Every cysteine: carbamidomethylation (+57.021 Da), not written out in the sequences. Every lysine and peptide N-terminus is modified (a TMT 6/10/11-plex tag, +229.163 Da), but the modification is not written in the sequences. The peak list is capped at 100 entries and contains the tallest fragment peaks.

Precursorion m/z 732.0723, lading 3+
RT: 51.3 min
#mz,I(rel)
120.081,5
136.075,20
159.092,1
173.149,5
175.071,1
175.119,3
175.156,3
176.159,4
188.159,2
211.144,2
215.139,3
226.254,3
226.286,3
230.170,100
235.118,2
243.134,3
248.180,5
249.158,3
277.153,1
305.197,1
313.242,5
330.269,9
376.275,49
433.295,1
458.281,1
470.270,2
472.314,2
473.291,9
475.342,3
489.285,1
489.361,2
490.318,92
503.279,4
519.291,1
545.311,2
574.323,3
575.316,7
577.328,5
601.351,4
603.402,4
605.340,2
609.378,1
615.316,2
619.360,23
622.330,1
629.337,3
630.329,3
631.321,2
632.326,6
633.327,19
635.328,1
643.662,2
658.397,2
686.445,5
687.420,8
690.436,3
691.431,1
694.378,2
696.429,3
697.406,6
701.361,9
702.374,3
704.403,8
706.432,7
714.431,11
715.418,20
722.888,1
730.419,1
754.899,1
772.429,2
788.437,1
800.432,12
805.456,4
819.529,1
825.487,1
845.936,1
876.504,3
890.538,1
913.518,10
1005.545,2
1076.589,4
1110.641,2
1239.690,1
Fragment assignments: y1+ +K = 376.275, y2+ +V = 475.342, y4+ +GA = 603.402, y5+ +S = 690.436, y6+ +N[Deamidated] = 805.456, y7+ +A = 876.504, y8+ +E = 1005.545, y8++ = 503.279, b2+ +VE = 458.281, b5+ +AGD = 701.361, b6+ +V = 800.432, b7+ +I = 913.518, b8+ +Y = 1076.589, y6-NH3+ = 788.437, immonium Y = 136.075, whole tag = 230.170
Peptide call: VEAGDVIYIEAN[Deamidated]SGAVK
Probability correct: 98%
Calculated mass: 2193.1935 Da
Precursor error: +0.7 ppm
Bonds covered: 12 of 16
Protein: RuvB-like 1 (RUVBL1, Q9Y265)
Position in protein: 185-201
Precursor neutral mass: 2193.195 Da
Order not fixed by the main ion series: V1-E2, A3-D5, G14-A15

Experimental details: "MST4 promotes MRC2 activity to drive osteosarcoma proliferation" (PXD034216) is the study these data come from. Taxon: Homo sapiens. Sample conditions: strain: SaOS-2; material: osteosarcoma cells; tmt mix: MST4 overexpression and empty vector control, three replicates each. Protease for the digest: trypsin. Note that the data were acquired on Orbitrap Fusion with HCD fragmentation.